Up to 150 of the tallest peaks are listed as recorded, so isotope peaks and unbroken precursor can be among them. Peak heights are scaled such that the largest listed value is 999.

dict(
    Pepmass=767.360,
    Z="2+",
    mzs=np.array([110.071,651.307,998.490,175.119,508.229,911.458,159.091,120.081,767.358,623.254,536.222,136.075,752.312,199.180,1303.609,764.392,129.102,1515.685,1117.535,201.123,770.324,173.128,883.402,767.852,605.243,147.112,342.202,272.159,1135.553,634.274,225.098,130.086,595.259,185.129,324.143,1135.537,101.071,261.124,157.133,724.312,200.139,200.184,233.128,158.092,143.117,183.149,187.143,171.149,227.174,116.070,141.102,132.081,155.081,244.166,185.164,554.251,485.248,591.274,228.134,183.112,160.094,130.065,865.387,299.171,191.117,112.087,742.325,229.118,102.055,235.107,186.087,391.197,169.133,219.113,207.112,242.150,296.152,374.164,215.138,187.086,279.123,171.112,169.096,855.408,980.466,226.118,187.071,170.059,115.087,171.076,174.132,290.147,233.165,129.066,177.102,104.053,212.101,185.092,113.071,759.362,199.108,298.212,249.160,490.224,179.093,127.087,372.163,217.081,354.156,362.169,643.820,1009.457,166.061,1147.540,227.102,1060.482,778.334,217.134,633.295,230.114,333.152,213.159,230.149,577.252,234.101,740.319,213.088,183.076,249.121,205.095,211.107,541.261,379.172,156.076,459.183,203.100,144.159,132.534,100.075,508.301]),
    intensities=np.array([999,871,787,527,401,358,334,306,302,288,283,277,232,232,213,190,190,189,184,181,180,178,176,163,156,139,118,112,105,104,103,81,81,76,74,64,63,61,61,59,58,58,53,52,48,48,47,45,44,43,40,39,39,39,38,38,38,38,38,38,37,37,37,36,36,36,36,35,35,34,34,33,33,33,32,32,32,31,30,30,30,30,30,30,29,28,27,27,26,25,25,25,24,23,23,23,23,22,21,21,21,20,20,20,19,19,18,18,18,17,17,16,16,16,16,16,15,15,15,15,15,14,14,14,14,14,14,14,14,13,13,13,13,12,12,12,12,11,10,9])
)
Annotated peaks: 175.119 y1 +R, 290.147 y2 +D, 391.197 y3 +T, 554.251 y4 +Y, 651.307 y5 +P, 764.392 y6 +I, 911.458 y7 +F, 998.490 y8 +S, 1135.553 y9 +H, 213.088 b2 +(-17.03)-QT, 536.222 b4 +WH, 623.254 b5 +S, 770.324 b6 +F, 883.402 b7 +I, 980.466 b8 +P, 158.092 y1-NH3, 374.164 y3-NH3, 633.295 y5-H2O, 634.274 y5-NH3, 1117.535 y9-H2O, 1303.609 y10-H2O, 605.243 b5-H2O, 752.312 b6-H2O, 865.387 b7-H2O, 185.092 a2, 508.229 a4, 595.259 a5, 742.325 a6, 855.408 a7, 767.358 precursor^2, 207.112 internal SF-CO, 217.081 internal TD, 225.098 internal HS, 233.128 internal PY-CO, 235.107 internal SF, 261.124 internal PY, 296.152 internal WH-CO, 324.143 internal WH, 354.156 internal HSF-H2O, 362.169 internal PYT, 372.163 internal HSF, 485.248 internal HSFI, 101.071 Imm-Q, 110.071 Imm-H, 112.087 Imm-R-NH3, 120.081 Imm-F, 136.075 Imm-Y, 159.091 Imm-W, 160.094 Imm-W 13C
Top candidate: (-17.03)-QTWHSFIPYTDR, almost certain
Formula: C72H96N18O20
Cleavages seen: 10 of 11

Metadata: The digesting enzyme was trypsin. Data acquired on Q Exactive. Peaks come from MaxQuant's processed lists, in which most multiply charged fragments are given as 1+.